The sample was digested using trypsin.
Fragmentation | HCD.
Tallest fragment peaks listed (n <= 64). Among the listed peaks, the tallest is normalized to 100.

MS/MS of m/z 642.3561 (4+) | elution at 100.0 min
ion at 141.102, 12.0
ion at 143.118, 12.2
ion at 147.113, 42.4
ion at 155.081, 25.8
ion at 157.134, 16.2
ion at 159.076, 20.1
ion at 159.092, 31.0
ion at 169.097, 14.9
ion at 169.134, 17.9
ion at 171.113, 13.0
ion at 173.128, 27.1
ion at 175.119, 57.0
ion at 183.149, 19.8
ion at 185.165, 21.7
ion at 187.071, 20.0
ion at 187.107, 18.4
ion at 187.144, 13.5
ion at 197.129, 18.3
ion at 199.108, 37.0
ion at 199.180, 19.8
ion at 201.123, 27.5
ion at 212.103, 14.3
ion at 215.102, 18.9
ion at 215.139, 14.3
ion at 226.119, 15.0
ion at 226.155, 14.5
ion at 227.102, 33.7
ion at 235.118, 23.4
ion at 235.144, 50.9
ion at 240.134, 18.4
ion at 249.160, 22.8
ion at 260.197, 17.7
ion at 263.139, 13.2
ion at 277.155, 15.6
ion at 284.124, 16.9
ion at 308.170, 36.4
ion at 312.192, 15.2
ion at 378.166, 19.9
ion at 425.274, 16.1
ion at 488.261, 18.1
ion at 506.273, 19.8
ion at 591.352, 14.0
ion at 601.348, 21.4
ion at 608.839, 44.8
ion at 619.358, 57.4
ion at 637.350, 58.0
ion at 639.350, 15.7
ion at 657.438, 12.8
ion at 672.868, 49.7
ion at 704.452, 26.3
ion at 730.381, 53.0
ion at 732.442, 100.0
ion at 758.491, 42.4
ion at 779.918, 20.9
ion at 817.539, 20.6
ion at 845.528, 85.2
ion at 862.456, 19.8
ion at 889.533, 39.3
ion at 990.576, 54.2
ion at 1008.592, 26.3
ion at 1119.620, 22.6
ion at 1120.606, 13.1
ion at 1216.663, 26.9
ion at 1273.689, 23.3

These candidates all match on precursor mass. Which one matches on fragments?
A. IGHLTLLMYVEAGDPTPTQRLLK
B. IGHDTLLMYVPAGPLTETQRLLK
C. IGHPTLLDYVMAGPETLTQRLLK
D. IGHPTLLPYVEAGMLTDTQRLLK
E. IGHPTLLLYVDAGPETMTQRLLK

Answer E: IGHPTLLLYVDAGPETMTQRLLK. Matched b and y ion counts: 7 for A, 8 for B, 10 for C, 10 for D and 22 for E.

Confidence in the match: very strong, 99%
Peak annotations:
ion	m/z
b7	732.442
b8	845.528
y11^2	637.350
b6	619.358
y8	990.576
y13^2	730.381
internal YV-CO	235.144
y12^2	672.868
y10^2	608.839
y1	147.113
y6	758.491
y7	889.533
internal PT	199.108
b3	308.170
internal PE	227.102
y10	1216.663
b9	1008.592
internal GP	155.081
internal HP	235.118
y11	1273.689
internal LY-CO	249.160
y9	1119.620
b6-H2O	601.348
y14^2	779.918
internal DA-CO	159.076
internal DA	187.071
internal YVD	378.166
b5	506.273
internal VD	215.102
internal VD-CO	187.107
internal TL-H2O	197.129
b5-H2O	488.261
y2	260.197
internal GPE	284.124
internal PTLL	425.274
internal LY	277.155
internal PTL	312.192
internal AGP	226.119
internal TL	215.139
y3^2	187.144
internal YV	263.139
b2	171.113
y5	657.438
a2	143.118